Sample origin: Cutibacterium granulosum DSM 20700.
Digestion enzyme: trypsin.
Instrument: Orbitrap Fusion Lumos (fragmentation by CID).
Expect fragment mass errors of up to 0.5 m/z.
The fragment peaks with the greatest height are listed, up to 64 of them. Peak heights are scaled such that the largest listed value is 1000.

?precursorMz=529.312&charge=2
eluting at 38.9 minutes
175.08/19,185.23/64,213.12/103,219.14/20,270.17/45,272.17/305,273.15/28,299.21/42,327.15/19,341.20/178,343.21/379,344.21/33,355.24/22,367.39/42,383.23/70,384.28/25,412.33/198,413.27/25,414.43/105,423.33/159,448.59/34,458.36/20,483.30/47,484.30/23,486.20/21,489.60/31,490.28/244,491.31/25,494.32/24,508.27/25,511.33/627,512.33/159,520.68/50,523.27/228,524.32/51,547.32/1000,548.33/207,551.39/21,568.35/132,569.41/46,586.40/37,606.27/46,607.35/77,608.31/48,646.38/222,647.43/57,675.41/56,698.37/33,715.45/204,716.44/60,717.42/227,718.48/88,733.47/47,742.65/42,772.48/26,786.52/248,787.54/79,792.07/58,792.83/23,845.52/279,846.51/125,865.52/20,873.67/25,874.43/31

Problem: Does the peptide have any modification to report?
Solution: No, none.

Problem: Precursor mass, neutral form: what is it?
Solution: (m/z − 1.00728) × 2 = 1056.609 Da.

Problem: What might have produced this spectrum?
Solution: VLQAVGFAPR, very high

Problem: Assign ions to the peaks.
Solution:
- y5, 547.32
- b5, 511.33
- y3, 343.21
- y2, 272.17
- y8, 845.52
- b8, 786.52
- y4, 490.28
- y7, 717.42
- y6, 646.38
- y5 isotope, 548.33
- b7, 715.45
- b4, 412.33
- b3, 341.20
- y8^2, 423.33
- b5 isotope, 512.33
- b6, 568.35
- y8 isotope, 846.51
- b2, 213.12
- y7 isotope, 718.48
- b8 isotope, 787.54
- a2, 185.23
- b7 isotope, 716.44
- y6 isotope, 647.43
- a5, 483.30
- b6 isotope, 569.41
- b7-NH3, 698.37
- b4 isotope, 413.27
- y4 isotope, 491.31
- b5-NH3, 494.32
- b6-NH3, 551.39
- b9-H2O, 865.52
- y1, 175.08

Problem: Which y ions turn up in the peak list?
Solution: y1, y2, y3, y4, y5, y6, y7 and y8.

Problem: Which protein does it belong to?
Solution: Dihydrolipoyl dehydrogenase (H641_01386, U1GNB4), residues 267 to 276 (other genes whose proteins hold it: 1).